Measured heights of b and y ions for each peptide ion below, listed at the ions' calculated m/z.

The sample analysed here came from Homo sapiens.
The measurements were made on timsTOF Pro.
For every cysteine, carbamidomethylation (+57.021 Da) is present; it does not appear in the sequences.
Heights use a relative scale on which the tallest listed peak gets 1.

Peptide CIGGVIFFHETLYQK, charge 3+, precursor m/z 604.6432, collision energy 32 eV
533.272 : 1.000 "y(8)^2"
459.738 : 0.732 "y(7)^2"
487.233 : 0.627 "b(5)"
274.122 : 0.584 "b(2)"
918.468 : 0.578 "y(7)"
438.235 : 0.479 "y(3)"
1065.536 : 0.479 "y(8)"
663.348 : 0.465 "y(10)^2"
606.806 : 0.437 "y(9)^2"
331.143 : 0.416 "b(3)"
769.904 : 0.401 "y(13)^2"
781.409 : 0.380 "y(6)"
1160.556 : 0.366 "b(10)"
747.386 : 0.352 "b(7)"
388.165 : 0.310 "b(4)"
551.319 : 0.268 "y(4)"
652.366 : 0.253 "y(5)"
741.393 : 0.239 "y(12)^2"
516.260 : 0.077 "b(9)^2"
1212.605 : 0.077 "y(9)"

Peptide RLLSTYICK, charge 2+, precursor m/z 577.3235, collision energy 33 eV
734.420 : 1.000 "b(6)"
847.504 : 0.718 "b(7)"
571.356 : 0.671 "b(5)"
420.228 : 0.394 "y(3)"
307.143 : 0.356 "y(2)"
1007.534 : 0.329 "b(8)"
771.371 : 0.296 "y(6)"
383.277 : 0.250 "b(3)"
997.539 : 0.222 "y(8)"
684.339 : 0.125 "y(5)"

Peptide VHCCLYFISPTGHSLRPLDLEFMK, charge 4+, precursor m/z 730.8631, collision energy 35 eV
670.280 : 1.000 "b(5)"
971.017 : 0.919 "y(17)^2"
631.352 : 0.804 "y(10)^2"
822.432 : 0.777 "y(14)^2"
425.222 : 0.669 "y(3)"
557.196 : 0.669 "b(4)"
490.710 : 0.648 "b(7)^2"
417.175 : 0.642 "b(6)^2"
667.348 : 0.642 "y(5)"
397.165 : 0.635 "b(3)"
743.398 : 0.622 "y(12)^2"
278.153 : 0.615 "y(2)"
833.343 : 0.615 "b(6)"
980.412 : 0.602 "b(7)"
1126.083 : 0.595 "y(19)^2"
674.868 : 0.554 "y(11)^2"
914.475 : 0.521 "y(16)^2"
771.909 : 0.507 "y(13)^2"
547.252 : 0.439 "b(8)^2"
1148.613 : 0.426 "y(9)"
1542.810 : 0.426 "y(13)"
870.959 : 0.406 "y(15)^2"
895.459 : 0.399 "y(7)"
1044.551 : 0.372 "y(18)^2"
237.135 : 0.365 "b(2)"
590.768 : 0.344 "b(9)^2"
554.264 : 0.318 "y(4)"
992.512 : 0.304 "y(8)"
782.375 : 0.223 "y(6)"
1093.496 : 0.088 "b(8)"
1261.697 : 0.074 "y(10)"
1348.729 : 0.068 "y(11)"

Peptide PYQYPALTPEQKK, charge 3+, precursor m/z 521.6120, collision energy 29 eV
629.362 : 1.000 "y(5)"
730.409 : 0.590 "y(6)"
552.245 : 0.555 "b(4)"
506.295 : 0.465 "y(9)^2"
720.335 : 0.382 "b(6)"
389.182 : 0.366 "b(3)"
365.708 : 0.295 "y(6)^2"
315.184 : 0.280 "y(5)^2"
532.309 : 0.264 "y(4)"
261.123 : 0.252 "b(2)"
587.827 : 0.236 "y(10)^2"
422.250 : 0.209 "y(7)^2"
833.419 : 0.209 "b(7)"
275.208 : 0.201 "y(2)"
403.266 : 0.189 "y(3)"
1011.583 : 0.130 "y(9)"
649.298 : 0.091 "b(5)"
914.531 : 0.083 "y(8)"
843.493 : 0.043 "y(7)"
934.467 : 0.039 "b(8)"

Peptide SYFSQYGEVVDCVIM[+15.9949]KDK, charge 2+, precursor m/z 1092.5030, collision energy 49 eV
776.325 : 1.000 "b(6)"
537.270 : 0.874 "y(4)"
1024.480 : 0.800 "y(8)"
262.140 : 0.748 "y(2)"
613.262 : 0.748 "b(5)"
398.171 : 0.642 "b(3)"
390.235 : 0.621 "y(3)"
485.203 : 0.610 "b(4)"
650.354 : 0.537 "y(5)"
251.103 : 0.526 "b(2)"
749.423 : 0.516 "y(6)"
833.346 : 0.484 "b(7)"
1275.553 : 0.463 "b(11)"
1222.617 : 0.389 "y(10)"
909.453 : 0.347 "y(7)"
1408.681 : 0.316 "y(12)"
962.389 : 0.242 "b(8)"
1160.526 : 0.126 "b(10)"
1061.457 : 0.116 "b(9)"
1123.549 : 0.105 "y(9)"

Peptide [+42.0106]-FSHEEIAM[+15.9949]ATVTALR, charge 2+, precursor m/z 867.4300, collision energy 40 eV
543.220 : 1.000 "b(4)"
672.262 : 0.862 "b(5)"
785.346 : 0.723 "b(6)"
559.356 : 0.717 "y(5)"
878.476 : 0.660 "y(8)"
949.514 : 0.660 "y(9)"
660.404 : 0.598 "y(6)"
460.288 : 0.579 "y(4)"
731.441 : 0.377 "y(7)"
856.384 : 0.377 "b(7)"
1320.683 : 0.346 "y(12)"
1062.598 : 0.327 "y(10)"
277.118 : 0.302 "b(2)"
414.177 : 0.296 "b(3)"
359.240 : 0.226 "y(3)"
1003.419 : 0.195 "b(8)"
1457.742 : 0.164 "y(13)"
1191.640 : 0.126 "y(11)"
1074.456 : 0.063 "b(9)"

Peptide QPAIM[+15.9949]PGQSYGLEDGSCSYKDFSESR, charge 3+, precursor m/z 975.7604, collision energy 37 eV
625.294 : 1.000 "y(5)"
1185.003 : 0.773 "y(21)^2"
391.194 : 0.718 "y(3)"
478.226 : 0.573 "y(4)"
297.156 : 0.545 "b(3)"
1043.937 : 0.491 "y(18)^2"
410.240 : 0.455 "b(4)"
740.321 : 0.455 "y(6)"
1332.565 : 0.446 "b(24)^2"
1258.521 : 0.409 "y(22)^2"
1031.479 : 0.273 "y(8)"
1315.063 : 0.236 "y(23)^2"
918.889 : 0.209 "y(16)^2"
557.275 : 0.091 "b(5)"

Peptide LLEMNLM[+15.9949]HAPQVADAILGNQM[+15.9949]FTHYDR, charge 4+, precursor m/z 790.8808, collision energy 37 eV
487.258 : 1.000 "b(4)"
356.218 : 0.993 "b(3)"
647.818 : 0.791 "b(11)^2"
790.384 : 0.791 "b(14)^2"
691.316 : 0.769 "y(5)"
699.317 : 0.702 "y(11)^2"
848.891 : 0.679 "y(14)^2"
732.871 : 0.642 "b(13)^2"
825.903 : 0.627 "b(15)^2"
614.264 : 0.582 "y(9)^2"
493.213 : 0.560 "y(7)^2"
1046.500 : 0.552 "y(18)^2"
642.775 : 0.537 "y(10)^2"
1088.548 : 0.537 "b(20)^2"
933.944 : 0.530 "y(16)^2"
583.788 : 0.515 "b(10)^2"
838.384 : 0.440 "y(6)"
884.410 : 0.440 "y(15)^2"
997.973 : 0.440 "y(17)^2"
590.268 : 0.433 "y(4)"
227.175 : 0.425 "b(2)"
1227.521 : 0.425 "y(9)"
1581.748 : 0.403 "y(13)"
791.378 : 0.373 "y(13)^2"
1284.543 : 0.358 "y(10)"
1082.018 : 0.336 "y(19)^2"
453.209 : 0.328 "y(3)"
557.243 : 0.328 "y(8)^2"
985.420 : 0.321 "y(7)"
1166.570 : 0.321 "b(10)"
1397.627 : 0.299 "y(11)"
535.262 : 0.291 "b(9)^2"
601.301 : 0.284 "b(5)"
998.480 : 0.276 "b(8)"
1224.065 : 0.269 "y(21)^2"
1294.628 : 0.187 "b(11)"
755.859 : 0.157 "y(12)^2"
1150.547 : 0.157 "y(20)^2"
697.352 : 0.149 "b(12)^2"
1113.478 : 0.075 "y(8)"

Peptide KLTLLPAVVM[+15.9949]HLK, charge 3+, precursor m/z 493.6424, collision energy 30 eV
569.402 : 1.000 "b(5)"
456.318 : 0.758 "b(4)"
643.360 : 0.657 "y(5)"
242.186 : 0.551 "b(2)"
455.763 : 0.382 "y(8)^2"
260.197 : 0.365 "y(2)"
343.234 : 0.332 "b(3)"
935.629 : 0.332 "b(9)"
666.455 : 0.298 "b(6)"
397.256 : 0.292 "y(3)"
742.428 : 0.287 "y(6)"
737.492 : 0.281 "b(7)"
407.236 : 0.270 "y(7)^2"
333.731 : 0.264 "b(6)^2"
813.465 : 0.264 "y(7)"
512.305 : 0.247 "y(9)^2"
544.291 : 0.247 "y(4)"
1023.602 : 0.236 "y(9)"
836.560 : 0.208 "b(8)"
468.318 : 0.180 "b(9)^2"
910.518 : 0.112 "y(8)"

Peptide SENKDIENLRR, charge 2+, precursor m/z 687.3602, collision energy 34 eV
687.331 : 1.000 "b(6)"
558.347 : 0.875 "y(4)"
800.474 : 0.875 "y(6)"
816.373 : 0.583 "b(7)"
331.125 : 0.531 "b(3)"
1199.601 : 0.260 "b(10)"
574.247 : 0.219 "b(5)"
444.304 : 0.115 "y(3)"
687.390 : 0.104 "y(5)"
915.501 : 0.104 "y(7)"

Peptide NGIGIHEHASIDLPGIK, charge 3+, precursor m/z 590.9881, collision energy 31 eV
414.271 : 1.000 "y(4)"
743.904 : 0.970 "y(14)^2"
527.355 : 0.684 "y(5)"
321.695 : 0.573 "y(6)^2"
429.714 : 0.533 "b(8)^2"
642.382 : 0.518 "y(6)"
658.852 : 0.518 "y(12)^2"
727.873 : 0.513 "b(14)^2"
465.233 : 0.472 "b(9)^2"
525.801 : 0.442 "y(10)^2"
842.498 : 0.442 "y(8)"
590.322 : 0.382 "y(11)^2"
755.466 : 0.382 "y(7)"
913.535 : 0.367 "y(9)"
317.218 : 0.347 "y(3)"
508.749 : 0.286 "b(10)^2"
828.957 : 0.281 "y(16)^2"
1050.594 : 0.281 "y(10)"
361.185 : 0.276 "b(7)^2"
1129.575 : 0.266 "b(11)"
342.177 : 0.261 "b(4)"
285.156 : 0.246 "b(3)"
800.446 : 0.241 "y(15)^2"
260.197 : 0.216 "y(2)"
715.394 : 0.211 "y(13)^2"
756.384 : 0.211 "b(15)^2"
592.320 : 0.201 "b(6)"
1179.637 : 0.201 "y(11)"
858.422 : 0.191 "b(8)"
721.363 : 0.060 "b(7)"

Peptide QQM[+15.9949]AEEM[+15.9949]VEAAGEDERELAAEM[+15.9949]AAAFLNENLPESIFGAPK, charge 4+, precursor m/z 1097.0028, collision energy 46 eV
244.166 : 1.000 "y(2)"
1175.494 : 0.758 "b(21)^2"
1075.454 : 0.742 "b(19)^2"
719.409 : 0.682 "y(7)"
1179.466 : 0.591 "b(10)"
1039.936 : 0.561 "b(18)^2"
586.819 : 0.538 "y(11)^2"
1018.512 : 0.515 "y(19)^2"
632.377 : 0.485 "y(6)"
708.362 : 0.485 "y(13)^2"
473.256 : 0.462 "y(9)^2"
1355.568 : 0.432 "b(25)^2"
519.293 : 0.409 "y(5)"
372.224 : 0.356 "y(4)"
838.438 : 0.356 "y(15)^2"
1320.049 : 0.356 "b(24)^2"
880.318 : 0.348 "b(7)"
1058.588 : 0.341 "y(10)"
945.504 : 0.333 "y(9)"
848.451 : 0.318 "y(8)"
315.203 : 0.311 "y(3)"
979.386 : 0.303 "b(8)"
1108.429 : 0.295 "b(9)"
1110.973 : 0.212 "b(20)^2"
1485.644 : 0.189 "b(27)^2"
1415.717 : 0.174 "y(13)"
1172.631 : 0.083 "y(11)"
604.240 : 0.076 "b(5)"
1528.801 : 0.076 "y(14)"